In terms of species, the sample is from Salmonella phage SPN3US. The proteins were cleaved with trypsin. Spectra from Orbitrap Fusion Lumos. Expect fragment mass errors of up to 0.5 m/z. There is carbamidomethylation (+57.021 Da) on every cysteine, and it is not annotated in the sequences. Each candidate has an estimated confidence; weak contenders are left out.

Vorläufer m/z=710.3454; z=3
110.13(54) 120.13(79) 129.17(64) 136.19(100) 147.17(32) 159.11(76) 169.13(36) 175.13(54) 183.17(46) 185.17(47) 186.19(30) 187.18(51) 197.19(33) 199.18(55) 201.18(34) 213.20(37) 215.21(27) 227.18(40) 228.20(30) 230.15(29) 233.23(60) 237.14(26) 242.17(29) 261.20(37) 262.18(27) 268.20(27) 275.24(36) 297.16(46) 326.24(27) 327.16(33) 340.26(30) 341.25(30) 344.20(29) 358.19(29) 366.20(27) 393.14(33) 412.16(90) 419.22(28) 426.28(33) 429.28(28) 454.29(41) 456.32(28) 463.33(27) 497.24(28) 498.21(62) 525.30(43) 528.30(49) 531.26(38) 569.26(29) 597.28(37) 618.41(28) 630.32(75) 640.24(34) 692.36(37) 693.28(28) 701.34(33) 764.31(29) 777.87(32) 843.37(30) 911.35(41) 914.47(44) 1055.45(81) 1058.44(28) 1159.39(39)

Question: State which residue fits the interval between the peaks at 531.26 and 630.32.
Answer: A difference of 99.06 is observed; it matches valine (V), residue mass 99.07.

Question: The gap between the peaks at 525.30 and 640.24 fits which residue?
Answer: They sit 114.94 apart, and that matches aspartate (D) (residue mass 115.03).

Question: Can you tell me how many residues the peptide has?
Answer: A total of 19 residues.

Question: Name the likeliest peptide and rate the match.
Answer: [Gln->pyro-Glu]-QANDLDYASLPDNVVEQVR, firm, 99%

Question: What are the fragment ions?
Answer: {"175.13": "y1", "531.26": "y4", "630.32": "y5", "843.37": "y7", "1055.45": "y9", "528.30": "y9++", "183.17": "b2", "297.16": "b3", "412.16": "b4", "525.30": "b5", "640.24": "b6", "497.24": "a5", "136.19": "immonium Y"}

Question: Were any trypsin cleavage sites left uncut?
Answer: No.

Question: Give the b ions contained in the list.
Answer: b2, b3, b4, b5 and b6.